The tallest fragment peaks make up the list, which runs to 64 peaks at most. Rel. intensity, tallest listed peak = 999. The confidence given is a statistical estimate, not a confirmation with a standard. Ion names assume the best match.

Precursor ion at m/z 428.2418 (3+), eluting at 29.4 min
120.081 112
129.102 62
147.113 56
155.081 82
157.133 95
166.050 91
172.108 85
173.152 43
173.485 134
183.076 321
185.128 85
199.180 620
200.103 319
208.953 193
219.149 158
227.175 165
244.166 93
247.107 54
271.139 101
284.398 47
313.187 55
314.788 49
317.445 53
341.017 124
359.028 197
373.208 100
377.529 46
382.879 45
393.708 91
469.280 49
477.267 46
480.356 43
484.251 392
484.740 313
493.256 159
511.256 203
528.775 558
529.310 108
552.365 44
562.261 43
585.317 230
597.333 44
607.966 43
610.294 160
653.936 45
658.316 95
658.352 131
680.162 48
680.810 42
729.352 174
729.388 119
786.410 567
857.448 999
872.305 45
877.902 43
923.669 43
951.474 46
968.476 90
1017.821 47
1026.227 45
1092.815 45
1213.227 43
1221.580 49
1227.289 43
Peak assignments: 147.11 y(1), 373.21 y(3), 529.31 y(4), 658.35 y(5), 729.39 y(6), 786.41 y(7), 393.71 y(7)^2, 857.45 y(8), 493.26 y(9)^2, 528.78 y(10)^2, 585.32 y(11)^2, 227.18 b(2), 129.10 y(1)-18, 968.48 y(9)-17, 484.25 y(9)-18^2, 484.74 y(9)-17^2, 199.18 a(2), 157.13 internal LA-28, 172.11 internal AQ-28, 185.13 internal LA, 200.10 internal AQ, 271.14 internal AQA, 313.19 internal LAQ
Assignment: ILAQAGAERPEK
Confidence: 99%
Modifications: none | Calculated mass: 1281.7041 Da | Precursor mass error: -0.4 ppm | Matched intensity: 62% | Bond coverage: 10 of 11 | From protein: Tab2 protein (tab2, Q7X8Y6) | Position in protein: 127-138 | Stretches of unproven order: P10-E11

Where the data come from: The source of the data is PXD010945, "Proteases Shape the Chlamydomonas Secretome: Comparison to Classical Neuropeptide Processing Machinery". The sample under study is from Chlamydomonas reinhardtii. Sample conditions: material: soluble secretome of mating gametes; extract: SDS-PAGE gel slice, tryptic digest. Cleaved with trypsin. Recorded on Orbitrap Fusion.